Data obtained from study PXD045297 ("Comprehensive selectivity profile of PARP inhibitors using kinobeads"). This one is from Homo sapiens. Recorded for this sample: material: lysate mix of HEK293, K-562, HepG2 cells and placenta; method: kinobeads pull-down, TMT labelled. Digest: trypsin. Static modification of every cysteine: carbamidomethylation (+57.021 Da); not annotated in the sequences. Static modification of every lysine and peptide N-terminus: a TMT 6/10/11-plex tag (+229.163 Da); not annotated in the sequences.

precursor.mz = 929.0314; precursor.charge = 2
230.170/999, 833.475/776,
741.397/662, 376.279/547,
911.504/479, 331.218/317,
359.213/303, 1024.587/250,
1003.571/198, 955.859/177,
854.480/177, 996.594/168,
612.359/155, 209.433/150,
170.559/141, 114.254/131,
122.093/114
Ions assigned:
- 230.17: intact tag
- 331.22: a1
- 359.21: b1
- 376.28: y1
- 612.36: b4
- 741.40: b5
- 833.48: y5
- 854.48: b6
- 911.50: b7
- 996.59: a8
- 1024.59: b8
What it could be:
1) EGPVEIGLPCSIK | 0.99
Modified residues: only the fixed ones
Molecular formula: C77[13C]8H143N17[15N]2O24S
Theoretical neutral mass: 1856.0483 Da
Share of listed intensity explained: 84%
Cleavages seen: 7 of 12
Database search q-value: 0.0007
Source protein: Protein kinase C theta type (PRKCQ, Q04759)
Residues: 313-325
Observed mass: 1856.048 Da
Order taken from the database: G2-V4, P9-I12